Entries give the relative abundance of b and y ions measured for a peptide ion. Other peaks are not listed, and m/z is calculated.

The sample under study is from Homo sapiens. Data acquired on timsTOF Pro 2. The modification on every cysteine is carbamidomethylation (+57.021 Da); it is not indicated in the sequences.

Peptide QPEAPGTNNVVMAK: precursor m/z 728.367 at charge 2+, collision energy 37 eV
448.259 82 y4
661.370 45 y6
775.413 77 y7
933.482 85 y9
1030.535 55 y10
1101.572 100 y11

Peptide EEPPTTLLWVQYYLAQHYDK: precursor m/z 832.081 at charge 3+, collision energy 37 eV
259.092 26 b2
262.140 22 y2
425.203 18 y3
437.725 50 y7(2+)
453.198 20 b4
519.256 19 y8(2+)
554.246 21 b5
562.262 13 y4
600.788 36 y9(2+)
655.293 17 b6
664.817 35 y10(2+)
690.321 46 y5
714.351 16 y11(2+)
761.358 39 y6
807.391 37 y12(2+)
863.933 14 y13(2+)
874.442 53 y7
881.461 30 b8
970.999 26 y15(2+)
1021.523 7 y16(2+)
1037.505 13 y8
1067.541 16 b9
1070.049 43 y17(2+)
1118.575 100 y18(2+)
1200.568 36 y9
1328.627 18 y10
1427.695 11 y11

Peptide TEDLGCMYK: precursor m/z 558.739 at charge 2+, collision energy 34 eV
310.176 51 y2
441.217 38 y3
658.269 100 y5
771.353 22 y6
886.380 84 y7

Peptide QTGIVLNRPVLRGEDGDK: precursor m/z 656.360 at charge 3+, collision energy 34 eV
230.114 27 b2
319.161 65 y3
434.188 57 y4
543.283 100 y10(2+)
678.355 51 y12(2+)
726.414 55 b7
734.897 49 y13(2+)
767.447 49 b14(2+)
776.353 36 y7
784.431 67 y14(2+)
824.960 40 b15(2+)
869.484 39 y16(2+)
910.984 39 b17(2+)
920.008 42 y17(2+)